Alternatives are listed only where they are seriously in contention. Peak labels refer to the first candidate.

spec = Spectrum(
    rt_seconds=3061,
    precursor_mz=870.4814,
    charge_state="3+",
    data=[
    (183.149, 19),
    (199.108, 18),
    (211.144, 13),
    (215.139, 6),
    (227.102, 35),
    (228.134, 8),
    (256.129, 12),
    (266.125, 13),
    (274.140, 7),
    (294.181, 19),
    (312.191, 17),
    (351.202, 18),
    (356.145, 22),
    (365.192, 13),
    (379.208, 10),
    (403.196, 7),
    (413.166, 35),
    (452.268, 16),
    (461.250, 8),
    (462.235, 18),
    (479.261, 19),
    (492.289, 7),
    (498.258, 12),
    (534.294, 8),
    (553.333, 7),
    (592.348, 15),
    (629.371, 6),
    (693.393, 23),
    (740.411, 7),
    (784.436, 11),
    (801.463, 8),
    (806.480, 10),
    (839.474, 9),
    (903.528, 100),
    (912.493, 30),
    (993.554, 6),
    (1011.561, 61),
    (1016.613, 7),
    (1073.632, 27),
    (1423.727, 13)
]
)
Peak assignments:
m/z 294.181: y2
m/z 351.202: y3
m/z 479.261: y4
m/z 592.348: y5
m/z 693.393: y6
m/z 806.480: y7
m/z 903.528: y8
m/z 452.268: y8^2
m/z 1016.613: y9
m/z 1073.632: y10
m/z 274.140: b3
m/z 534.294: b5
m/z 784.436: b7
m/z 912.493: b8
m/z 1011.561: b9
m/z 1423.727: b13
m/z 461.250: y4-H2O
m/z 462.235: y4-NH3
m/z 256.129: b3-H2O
m/z 403.196: b4-H2O
m/z 629.371: b6-H2O
m/z 993.554: b9-H2O
m/z 183.149: int. LP-CO
m/z 199.108: int. PE-CO
m/z 211.144: int. LP
m/z 215.139: int. LT
m/z 227.102: int. PE
m/z 228.134: int. QV
m/z 266.125: int. HQ
m/z 312.191: int. PLT
m/z 356.145: int. PEE
m/z 365.192: int. HQV
m/z 379.208: int. IHQ
m/z 413.166: int. PEEG
m/z 492.289: int. IIHQ
m/z 553.333: int. PLTLQ
Best hit: TATFIIHQVPEEGIGLPLTLQGFK 99%
Modifications: none | Molecular formula: C122H193N29O34 | Backbone bonds with an ion: 15 of 23 | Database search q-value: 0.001 | Precursor neutral mass: 2608.422 Da

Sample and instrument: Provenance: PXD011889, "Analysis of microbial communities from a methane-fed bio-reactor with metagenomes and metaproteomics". Conditions of this sample: organism: bioreactor microbial community (Methylocystis, Pseudoxanthomonas, Meiothermus); treatment: methane with selenate as electron acceptor. Protein digestion was performed with trypsin. Fragmentation: HCD; instrument: Q Exactive Plus.